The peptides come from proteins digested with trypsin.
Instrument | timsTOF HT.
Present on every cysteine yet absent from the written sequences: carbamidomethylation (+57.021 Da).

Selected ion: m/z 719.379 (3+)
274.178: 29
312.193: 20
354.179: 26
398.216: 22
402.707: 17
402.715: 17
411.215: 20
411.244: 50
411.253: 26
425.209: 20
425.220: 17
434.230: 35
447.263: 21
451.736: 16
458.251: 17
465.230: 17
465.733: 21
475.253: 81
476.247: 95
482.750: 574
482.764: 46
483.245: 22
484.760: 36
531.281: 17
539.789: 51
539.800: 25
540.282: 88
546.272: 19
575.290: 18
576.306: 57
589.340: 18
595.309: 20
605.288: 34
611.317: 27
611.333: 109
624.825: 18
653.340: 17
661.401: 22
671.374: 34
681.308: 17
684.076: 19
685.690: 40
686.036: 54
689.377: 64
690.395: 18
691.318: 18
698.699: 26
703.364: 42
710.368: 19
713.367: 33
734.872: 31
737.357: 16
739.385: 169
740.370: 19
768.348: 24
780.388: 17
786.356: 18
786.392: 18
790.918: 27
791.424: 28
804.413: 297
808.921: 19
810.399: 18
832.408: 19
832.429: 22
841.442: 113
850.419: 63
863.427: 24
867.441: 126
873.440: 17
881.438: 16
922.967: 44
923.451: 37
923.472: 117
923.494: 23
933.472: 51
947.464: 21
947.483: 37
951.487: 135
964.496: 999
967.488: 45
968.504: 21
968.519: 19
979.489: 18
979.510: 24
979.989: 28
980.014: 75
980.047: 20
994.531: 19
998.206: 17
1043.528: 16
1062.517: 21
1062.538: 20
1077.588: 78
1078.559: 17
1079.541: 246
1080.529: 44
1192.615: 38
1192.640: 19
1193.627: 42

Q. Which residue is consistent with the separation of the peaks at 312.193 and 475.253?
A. Difference 163.060, in line with tyrosine (Y) (residue mass 163.063).

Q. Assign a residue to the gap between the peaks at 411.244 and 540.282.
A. For a gap of 129.038, the match is glutamate (E), with residue mass 129.043.

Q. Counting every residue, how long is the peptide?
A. It has 18 residues.

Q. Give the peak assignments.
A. {"964.496": "y8", "482.750": "y8^2", "804.413": "b7", "1079.541": "b9", "739.385": "y6", "951.487": "b8", "867.441": "y7", "841.442": "y14^2", "611.333": "y5", "540.282": "y4", "475.253": "b4", "1077.588": "y9", "689.377": "b6", "850.419": "y7-NH3", "576.306": "b5", "933.472": "b8-H2O", "411.244": "y3", "922.967": "y15^2", "703.364": "internal PIYTLD", "1193.627": "b10 M+1", "685.690": "y17^3", "1192.615": "b10", "434.230": "y7^2", "671.374": "b6-H2O", "713.367": "precursor-H2O^3", "791.424": "y13^2 M+1", "790.918": "y13^2", "354.179": "internal PQQ", "979.510": "y16^2", "923.494": "a8", "832.429": "y14-H2O^2", "447.263": "a4", "947.464": "y8-NH3", "1062.517": "b9-NH3", "312.193": "b3", "786.392": "b7-H2O", "691.318": "internal PQQAEH", "425.220": "y7-H2O^2", "1078.559": "precursor^2", "653.340": "y16^3"}

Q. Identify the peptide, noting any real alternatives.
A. {"TPIYTLDFQIPQQAEHVR": "strong"}